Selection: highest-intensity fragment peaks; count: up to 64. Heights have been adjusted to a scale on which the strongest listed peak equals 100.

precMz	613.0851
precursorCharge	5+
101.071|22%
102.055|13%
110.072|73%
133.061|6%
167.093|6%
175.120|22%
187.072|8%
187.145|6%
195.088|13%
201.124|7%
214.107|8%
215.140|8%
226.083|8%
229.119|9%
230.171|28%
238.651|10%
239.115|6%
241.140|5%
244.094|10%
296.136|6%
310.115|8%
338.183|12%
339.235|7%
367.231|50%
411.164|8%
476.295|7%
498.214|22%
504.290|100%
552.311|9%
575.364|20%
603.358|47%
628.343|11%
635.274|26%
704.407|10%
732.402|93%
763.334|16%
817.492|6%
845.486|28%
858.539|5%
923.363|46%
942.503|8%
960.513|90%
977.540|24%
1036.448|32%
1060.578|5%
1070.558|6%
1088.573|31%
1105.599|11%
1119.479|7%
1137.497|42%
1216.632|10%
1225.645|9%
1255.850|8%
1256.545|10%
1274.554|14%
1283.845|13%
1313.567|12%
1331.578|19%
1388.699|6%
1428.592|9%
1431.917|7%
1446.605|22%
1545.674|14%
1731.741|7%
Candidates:
1) (tmt)-HHVELDQQNGEVDGHTIC(cam)QHC(cam)YR - 99%
Calculated monoisotopic mass: 3060.3882 Da | Mass error: +0.3 ppm | Matched intensity: 89% | Bond coverage: 21 of 22 | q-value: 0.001 | Protein match: Pogo transposable element with ZNF domain (POGZ, Q7Z3K3) | Location: 515-537 | Observed mass: 3060.389 Da | Order taken from the database: G10-E11
Interpreted peaks:
101.071 Q immonium
102.055 E immonium
110.072 H immonium
167.093 int GH-CO
175.120 y1
187.072 int GE
187.145 int TI-CO
195.088 int GH
201.124 int VE-CO
215.140 int TI
229.119 int VE
230.171 whole tag
239.115 int HT
244.094 int DQ
296.136 int GHT
310.115 int DGH
338.183 y2
339.235 a1
367.231 b1
411.164 int DGHT
476.295 a2
498.214 y3
504.290 b2
575.364 a3
603.358 b3
635.274 y4
704.407 a4
732.402 b4
763.334 y5
817.492 a5
845.486 b5
923.363 y6
942.503 b6-H2O
960.513 b6
1036.448 y7
1060.578 a7
1070.558 b7-H2O
1088.573 b7
1119.479 y8-H2O
1137.497 y8
1216.632 b8
1256.545 y9-H2O
1274.554 y9
1313.567 y10-H2O
1331.578 y10
1428.592 y11-H2O
1446.605 y11
1545.674 y12
1731.741 y14

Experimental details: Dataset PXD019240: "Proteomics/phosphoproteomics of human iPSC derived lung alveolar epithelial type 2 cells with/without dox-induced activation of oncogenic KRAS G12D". Sample from Homo sapiens. Sample conditions: strain: iPSC line with NKX2-1 GFP and SFTPC tdTomato reporters; material: iPSC-derived alveolar epithelial type 2 cells; genotype: doxycycline-inducible KRAS G12D in AAVS1; extract: whole proteome; tmt mix: doxycycline vs vehicle. For digestion, trypsin was used. Data were collected on Q Exactive HF-X. Note that fragments of known charge are reported as if singly charged.